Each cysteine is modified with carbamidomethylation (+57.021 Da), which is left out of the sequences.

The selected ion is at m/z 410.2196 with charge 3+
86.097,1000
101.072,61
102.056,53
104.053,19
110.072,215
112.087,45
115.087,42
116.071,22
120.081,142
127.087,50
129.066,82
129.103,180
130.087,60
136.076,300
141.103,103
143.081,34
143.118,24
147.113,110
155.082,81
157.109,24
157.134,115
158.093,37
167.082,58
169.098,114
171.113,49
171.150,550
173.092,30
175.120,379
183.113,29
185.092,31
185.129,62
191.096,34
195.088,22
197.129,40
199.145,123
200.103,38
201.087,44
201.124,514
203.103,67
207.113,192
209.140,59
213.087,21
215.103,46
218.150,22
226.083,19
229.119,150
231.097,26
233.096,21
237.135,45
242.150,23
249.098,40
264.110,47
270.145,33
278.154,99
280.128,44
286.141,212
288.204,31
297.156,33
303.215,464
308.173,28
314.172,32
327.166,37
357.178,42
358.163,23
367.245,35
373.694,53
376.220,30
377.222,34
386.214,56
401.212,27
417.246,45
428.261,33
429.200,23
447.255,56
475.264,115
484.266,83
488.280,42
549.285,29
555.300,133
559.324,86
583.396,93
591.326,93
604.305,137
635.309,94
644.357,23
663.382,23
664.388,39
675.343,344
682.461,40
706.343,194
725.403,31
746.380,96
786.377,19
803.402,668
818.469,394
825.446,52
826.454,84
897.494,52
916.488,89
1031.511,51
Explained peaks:
  86.097 Imm-L/I
  110.072 Imm-H
  112.087 Imm-R-NH3
  136.076 Imm-Y
  157.109 y1-H2O
  158.093 y1-NH3
  175.120 y1
  207.113 y3++
  242.150 internal GIA
  270.145 internal PAT
  278.154 y5++
  327.166 internal PATG
  484.266 y4
  555.300 y5
  725.403 y7
  826.454 y8
  897.494 y9
ID: AYPATGIAATHR [very strong]
Modifications: none; Molecular formula: C54H85N17O16; Calculated monoisotopic mass: 1227.6360 Da; Precursor mass error: +0.8 ppm; Intensity explained: 27%; Species: Streptomyces rimosus

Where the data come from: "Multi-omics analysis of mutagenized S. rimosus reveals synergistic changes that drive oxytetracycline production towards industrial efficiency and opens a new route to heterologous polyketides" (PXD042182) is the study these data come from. Sample organism: Streptomyces rimosus subsp. rimosus. Experimental condition: material: cells. Digested with trypsin. Mass spectrometer used: Q Exactive HF. The software merged each recognised isotope cluster into one peak at charge 1.